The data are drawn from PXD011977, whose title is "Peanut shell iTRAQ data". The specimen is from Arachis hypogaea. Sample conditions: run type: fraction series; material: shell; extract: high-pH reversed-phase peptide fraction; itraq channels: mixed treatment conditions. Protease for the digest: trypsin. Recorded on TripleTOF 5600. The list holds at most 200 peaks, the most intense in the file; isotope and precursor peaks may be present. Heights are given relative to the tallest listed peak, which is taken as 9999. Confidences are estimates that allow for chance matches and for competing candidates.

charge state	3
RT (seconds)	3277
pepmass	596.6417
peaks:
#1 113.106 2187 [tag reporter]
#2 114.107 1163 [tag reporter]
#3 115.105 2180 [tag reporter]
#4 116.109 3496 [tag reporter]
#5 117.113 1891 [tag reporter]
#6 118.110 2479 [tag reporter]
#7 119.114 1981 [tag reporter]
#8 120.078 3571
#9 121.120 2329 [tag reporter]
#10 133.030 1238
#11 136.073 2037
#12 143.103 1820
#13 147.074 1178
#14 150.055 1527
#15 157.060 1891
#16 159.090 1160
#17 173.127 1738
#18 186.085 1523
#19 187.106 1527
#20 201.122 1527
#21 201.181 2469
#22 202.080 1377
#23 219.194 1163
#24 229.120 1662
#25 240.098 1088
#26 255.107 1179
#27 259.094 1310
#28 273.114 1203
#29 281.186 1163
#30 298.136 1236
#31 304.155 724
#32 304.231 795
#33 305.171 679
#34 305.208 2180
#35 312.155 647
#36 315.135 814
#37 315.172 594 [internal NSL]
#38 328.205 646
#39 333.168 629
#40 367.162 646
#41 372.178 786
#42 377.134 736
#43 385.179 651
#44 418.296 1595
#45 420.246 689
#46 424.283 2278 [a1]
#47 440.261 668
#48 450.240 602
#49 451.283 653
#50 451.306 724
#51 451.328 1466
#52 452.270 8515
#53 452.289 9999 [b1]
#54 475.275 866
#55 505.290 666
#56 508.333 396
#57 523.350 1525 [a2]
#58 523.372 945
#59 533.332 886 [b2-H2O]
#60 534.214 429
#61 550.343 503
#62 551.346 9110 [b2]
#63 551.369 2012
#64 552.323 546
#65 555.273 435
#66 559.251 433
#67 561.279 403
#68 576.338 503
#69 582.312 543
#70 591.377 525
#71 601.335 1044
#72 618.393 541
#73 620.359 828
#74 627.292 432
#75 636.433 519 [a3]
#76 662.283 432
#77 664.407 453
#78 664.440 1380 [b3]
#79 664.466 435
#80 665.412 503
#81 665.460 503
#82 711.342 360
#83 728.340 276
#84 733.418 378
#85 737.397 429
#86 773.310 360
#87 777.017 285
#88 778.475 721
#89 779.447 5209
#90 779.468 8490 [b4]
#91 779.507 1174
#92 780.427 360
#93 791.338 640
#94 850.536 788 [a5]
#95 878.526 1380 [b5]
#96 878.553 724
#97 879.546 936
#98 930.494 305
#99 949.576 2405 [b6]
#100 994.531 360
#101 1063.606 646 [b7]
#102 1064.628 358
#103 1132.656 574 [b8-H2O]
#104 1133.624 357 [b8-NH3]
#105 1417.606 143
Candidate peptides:
1) [+304.2054]-FVIDVANSLSSSNM (prob. 0.95)
Formula: C70[13C]7H126N19[15N]O26S
Calculated mass: 1786.9078 Da
Error: -2.5 ppm
Bond coverage: 7 of 13
Measured neutral mass: 1786.903 Da
Residues the ladder does not order: S8-M14